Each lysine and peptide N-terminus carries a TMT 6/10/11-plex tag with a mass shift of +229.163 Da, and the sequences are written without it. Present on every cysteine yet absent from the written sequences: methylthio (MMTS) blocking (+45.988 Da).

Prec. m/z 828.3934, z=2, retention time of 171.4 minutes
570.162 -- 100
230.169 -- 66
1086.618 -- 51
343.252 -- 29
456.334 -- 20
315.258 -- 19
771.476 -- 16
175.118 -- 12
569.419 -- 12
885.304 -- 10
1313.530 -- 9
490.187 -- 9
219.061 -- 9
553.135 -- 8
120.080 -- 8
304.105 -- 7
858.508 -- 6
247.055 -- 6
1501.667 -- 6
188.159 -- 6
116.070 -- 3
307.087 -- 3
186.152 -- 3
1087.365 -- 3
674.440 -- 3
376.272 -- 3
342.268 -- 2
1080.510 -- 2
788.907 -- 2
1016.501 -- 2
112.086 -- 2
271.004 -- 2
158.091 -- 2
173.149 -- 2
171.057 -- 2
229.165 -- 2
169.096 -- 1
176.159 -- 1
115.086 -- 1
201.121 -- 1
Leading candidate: ILISDSLDPCCR
Estimated confidence: 0.99
Other possibilities: none
Mods: only the fixed ones
Chemical formula: C65[13C]4H119N16[15N]O21S4
Mass error: -1.9 ppm
Intensity explained: 85%
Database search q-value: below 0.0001
Protein match: D-3-phosphoglycerate dehydrogenase (Phgdh, O08651)
Order taken from the database: S4-D5, L7-D8, P9-C11
Explained peaks:
570.162 -- 100 (y4)
230.169 -- 66 (cleaved tag)
1086.618 -- 51 (b8)
343.252 -- 29 (b1)
456.334 -- 20 (b2)
315.258 -- 19 (a1)
771.476 -- 16 (b5)
175.118 -- 12 (y1)
569.419 -- 12 (b3)
885.304 -- 10 (y7)
1313.530 -- 9 (y11)
490.187 -- 9 (none)
219.061 -- 9 (PC-CO internal)
553.135 -- 8 (y4-NH3)
120.080 -- 8 (none)
304.105 -- 7 (none)
858.508 -- 6 (b6)
247.055 -- 6 (PC internal)
1501.667 -- 6 (none)
188.159 -- 6 (none)
116.070 -- 3 (none)
307.087 -- 3 (y2-NH3)
186.152 -- 3 (none)
1087.365 -- 3 (y9)
674.440 -- 3 (none)
376.272 -- 3 (none)
342.268 -- 2 (none)
1080.510 -- 2 (none)
788.907 -- 2 (none)
1016.501 -- 2 (none)
112.086 -- 2 (imm(R-NH3))
271.004 -- 2 (none)
158.091 -- 2 (y1-NH3)
173.149 -- 2 (none)
171.057 -- 2 (none)
229.165 -- 2 (none)
169.096 -- 1 (none)
176.159 -- 1 (none)
115.086 -- 1 (none)
201.121 -- 1 (IS internal)

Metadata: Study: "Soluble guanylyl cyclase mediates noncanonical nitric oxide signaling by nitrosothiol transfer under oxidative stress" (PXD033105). The study's record names Mus musculus and Rattus norvegicus. Proteins digested with trypsin, TMT 10-plex labelled, pooled, high-pH RP fractionated; biotinylated (formerly S-nitrosated) peptides enriched by avidin affinity; nano-LC C18 on Orbitrap, data-dependent CID MS/MS. The enzyme used for digestion was trypsin. Source instrument: Q Exactive HF.